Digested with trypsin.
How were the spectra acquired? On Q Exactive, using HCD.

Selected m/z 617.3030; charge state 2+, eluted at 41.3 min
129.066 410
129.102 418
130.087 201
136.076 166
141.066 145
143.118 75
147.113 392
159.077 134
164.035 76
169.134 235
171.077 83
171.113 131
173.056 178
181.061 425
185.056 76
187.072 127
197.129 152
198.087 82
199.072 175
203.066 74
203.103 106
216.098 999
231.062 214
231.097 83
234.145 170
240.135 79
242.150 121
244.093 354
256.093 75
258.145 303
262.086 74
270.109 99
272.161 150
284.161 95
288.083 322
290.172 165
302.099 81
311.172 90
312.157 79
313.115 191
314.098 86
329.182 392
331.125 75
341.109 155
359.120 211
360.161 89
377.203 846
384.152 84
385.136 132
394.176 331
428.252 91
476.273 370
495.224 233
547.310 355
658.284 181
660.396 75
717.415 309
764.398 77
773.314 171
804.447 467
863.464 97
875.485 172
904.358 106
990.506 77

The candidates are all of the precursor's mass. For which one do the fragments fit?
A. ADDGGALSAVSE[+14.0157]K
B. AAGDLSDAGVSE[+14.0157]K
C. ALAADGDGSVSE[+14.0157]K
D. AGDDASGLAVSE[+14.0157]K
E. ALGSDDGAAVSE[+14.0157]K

D - AGDDASGLAVSE[+14.0157]K. Ion matches (b and y): 9 for A, 4 for B, 4 for C, 13 for D and 7 for E.

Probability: 0.90
Fragment ions: 129.066 b(2), 129.102 y(1)-H2O, 130.087 y(1)-NH3, 141.066 internal AS-H2O, 143.118 internal GL-CO, 147.113 y(1), 159.077 internal AS, 171.113 internal GL, 173.056 internal GD, 187.072 internal DA, 203.066 internal DD-CO, 203.103 internal SE[+14.0157]-CO, 216.098 a(3), 231.062 internal DD, 231.097 internal SE[+14.0157], 240.135 internal SGL-H2O, 242.150 internal GLA, 244.093 b(3), 258.145 internal SGL, 272.161 y(2)-H2O, 288.083 internal GDD, 290.172 y(2), 302.099 internal DDA, 329.182 internal ASGL, 331.125 a(4), 341.109 b(4)-H2O, 359.120 b(4), 377.203 y(3), 476.273 y(4), 547.310 y(5), 660.396 y(6), 717.415 y(7), 804.447 y(8), 875.485 y(9), 990.506 y(10)